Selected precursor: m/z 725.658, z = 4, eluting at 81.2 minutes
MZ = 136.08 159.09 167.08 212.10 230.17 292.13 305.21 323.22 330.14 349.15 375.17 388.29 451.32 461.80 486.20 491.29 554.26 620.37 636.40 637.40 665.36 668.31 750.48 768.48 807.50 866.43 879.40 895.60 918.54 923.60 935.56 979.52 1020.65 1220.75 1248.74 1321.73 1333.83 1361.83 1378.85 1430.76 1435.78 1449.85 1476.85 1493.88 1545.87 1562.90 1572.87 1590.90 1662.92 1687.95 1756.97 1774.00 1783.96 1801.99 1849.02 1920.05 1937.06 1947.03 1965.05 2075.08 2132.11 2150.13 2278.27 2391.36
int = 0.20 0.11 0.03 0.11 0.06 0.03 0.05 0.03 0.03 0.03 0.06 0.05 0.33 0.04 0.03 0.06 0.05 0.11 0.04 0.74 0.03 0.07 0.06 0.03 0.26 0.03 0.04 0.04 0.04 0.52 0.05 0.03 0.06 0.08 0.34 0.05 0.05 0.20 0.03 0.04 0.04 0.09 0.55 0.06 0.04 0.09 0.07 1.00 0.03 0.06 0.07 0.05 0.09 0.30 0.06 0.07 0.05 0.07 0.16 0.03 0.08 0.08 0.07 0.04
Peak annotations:
- 451.32: y1 +K[+304.2071]
- 637.40: y2 +W
- 750.48: y3 +I
- 807.50: y4 +G
- 935.56: y5 +Q
- 491.29: b1 +[+304.2071]-W
- 923.60: b2 +K[+304.2071]
- 1020.65: b3 +P
- 1248.74: b5 +PM
- 1361.83: b6 +I
- 1476.85: b7 +D
- 1590.90: b8 +N
- 1687.95: b9 +P
- 1801.99: b10 +N
- 1965.05: b11 +Y
- 2150.13: b13 +QG
- 620.37: y2-NH3
- 918.54: y5-NH3
- 1572.87: b8-H2O
- 1947.03: b11-H2O
- 2132.11: b13-H2O
- 895.60: a2
- 1220.75: a5
- 1333.83: a6
- 1562.90: a8
- 1774.00: a10
- 1937.06: a11
- 212.10: internal NP
- 292.13: internal YQ
- 349.15: internal YQG
- 375.17: internal PNY
- 554.26: internal PPMID
- 668.31: internal PPMIDN
- 136.08: imm(Y)
- 159.09: imm(W)
- 305.21: whole tag
Candidates, best first:
1) [+304.2071]-WK[+304.2071]PPMIDNPNYQGIWK[+304.2071] | firm, 99%
Modifications: a TMTpro tag on the N-terminus, a TMTpro tag on K2 and a TMTpro tag on K16
Cleavages seen: 14 of 15
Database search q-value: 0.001
Protein match: Calnexin (Canx, P35565)

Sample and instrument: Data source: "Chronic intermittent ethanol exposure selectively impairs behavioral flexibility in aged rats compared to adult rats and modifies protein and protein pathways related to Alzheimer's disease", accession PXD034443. Organism(s): Rattus norvegicus. The sample: material: hippocampus; time: young adult (8 weeks old at start); tmt mix: ethanol gavage and water gavage rats; fraction: 22. Digestion: trypsin. Tandem mass spectra were obtained on Q Exactive HF.